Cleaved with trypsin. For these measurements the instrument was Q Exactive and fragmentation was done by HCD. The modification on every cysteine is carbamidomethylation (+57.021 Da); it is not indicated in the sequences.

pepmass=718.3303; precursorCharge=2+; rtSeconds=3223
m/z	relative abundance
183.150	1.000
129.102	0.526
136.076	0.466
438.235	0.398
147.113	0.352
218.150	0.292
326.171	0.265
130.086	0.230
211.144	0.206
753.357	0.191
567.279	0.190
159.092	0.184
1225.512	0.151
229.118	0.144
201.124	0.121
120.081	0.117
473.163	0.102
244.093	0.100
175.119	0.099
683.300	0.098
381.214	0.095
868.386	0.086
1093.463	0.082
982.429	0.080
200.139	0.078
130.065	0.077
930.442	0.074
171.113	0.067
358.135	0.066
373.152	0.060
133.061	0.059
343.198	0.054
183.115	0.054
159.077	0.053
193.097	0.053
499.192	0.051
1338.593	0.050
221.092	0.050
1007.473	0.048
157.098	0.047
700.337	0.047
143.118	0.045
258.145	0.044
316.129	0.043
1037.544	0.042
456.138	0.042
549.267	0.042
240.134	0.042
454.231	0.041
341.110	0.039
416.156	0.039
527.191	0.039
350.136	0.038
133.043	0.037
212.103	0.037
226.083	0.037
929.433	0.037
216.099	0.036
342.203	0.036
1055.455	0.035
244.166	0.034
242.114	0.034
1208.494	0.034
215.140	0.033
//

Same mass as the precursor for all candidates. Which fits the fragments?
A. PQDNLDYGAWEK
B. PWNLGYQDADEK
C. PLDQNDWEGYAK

PLDQNDWEGYAK (C).

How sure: near certain
Annotated peaks:
- 129.102: y1-H2O
- 130.086: y1-NH3
- 136.076: immonium Y
- 147.113: y1
- 159.092: immonium W
- 183.150: a2
- 193.097: int(GY-CO)
- 200.139: y2-H2O
- 201.124: y2-NH3
- 211.144: b2
- 216.099: int(DQ-CO)
- 218.150: y2
- 221.092: int(GY)
- 229.118: int(LD)
- 244.093: int(DQ)
- 316.129: int(WE)
- 326.171: b3
- 350.136: int(EGY)
- 358.135: int(DQN)
- 373.152: int(WEG)
- 381.214: y3
- 416.156: int(NDW)
- 438.235: y4
- 454.231: b4
- 473.163: int(DQND)
- 549.267: y5-H2O
- 567.279: y5
- 683.300: b6
- 753.357: y6
- 868.386: y7
- 982.429: y8
- 1093.463: y9-NH3
- 1208.494: y10-NH3
- 1225.512: y10
- 1338.593: y11